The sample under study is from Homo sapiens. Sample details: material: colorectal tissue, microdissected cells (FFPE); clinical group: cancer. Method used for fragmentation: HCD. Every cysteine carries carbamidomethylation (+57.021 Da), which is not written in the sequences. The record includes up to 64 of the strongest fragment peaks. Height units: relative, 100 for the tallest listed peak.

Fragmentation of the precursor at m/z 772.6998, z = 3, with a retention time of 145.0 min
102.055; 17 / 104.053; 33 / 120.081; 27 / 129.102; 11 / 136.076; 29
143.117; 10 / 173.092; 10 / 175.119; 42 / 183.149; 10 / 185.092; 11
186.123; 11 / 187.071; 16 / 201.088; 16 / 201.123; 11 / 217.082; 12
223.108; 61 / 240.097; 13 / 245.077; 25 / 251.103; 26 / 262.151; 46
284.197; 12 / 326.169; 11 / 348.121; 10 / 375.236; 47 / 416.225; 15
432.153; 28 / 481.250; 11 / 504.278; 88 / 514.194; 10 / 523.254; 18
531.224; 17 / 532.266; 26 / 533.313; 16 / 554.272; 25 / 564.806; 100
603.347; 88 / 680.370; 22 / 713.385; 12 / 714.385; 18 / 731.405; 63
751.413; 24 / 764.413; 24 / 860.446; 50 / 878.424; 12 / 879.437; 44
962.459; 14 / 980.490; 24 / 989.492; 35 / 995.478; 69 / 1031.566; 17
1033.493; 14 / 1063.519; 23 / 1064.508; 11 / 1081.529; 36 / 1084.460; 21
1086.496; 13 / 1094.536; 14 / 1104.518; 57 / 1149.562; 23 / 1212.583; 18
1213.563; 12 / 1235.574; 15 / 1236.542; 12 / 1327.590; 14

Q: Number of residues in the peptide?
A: Residue count: 19.

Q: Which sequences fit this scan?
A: SYFRPIDTTMDEEQVELSR - 99%

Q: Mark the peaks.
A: 504.278 y4 | 603.347 y5 | 731.405 y6 | 223.108 a2 | 1104.518 y9 | 860.446 y7 | 375.236 y3 | 262.151 y2 | 879.437 b7 | 175.119 y1 | 1081.529 b9 | 989.492 y8 | 104.053 immonium M | 136.076 immonium Y | 120.081 immonium F | 532.266 b9-H2O 2+ | 251.103 b2 | 245.077 DE internal | 554.272 b4 | 980.490 b8 | 764.413 b6 | 1063.519 b9-H2O | 1212.583 b10 | 714.385 y6-NH3 | 102.055 immonium E | 1235.574 y10 | 1327.590 b11 | 1033.493 y17 2+ | 1086.496 y9-H2O | 217.082 DT internal | 326.169 b5 2+ | 201.123 LS internal | 1064.508 b9-NH3 | 348.121 TMD internal

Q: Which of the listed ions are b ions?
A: b2, b4, b5, b6, b7, b8, b9, b10 and b11.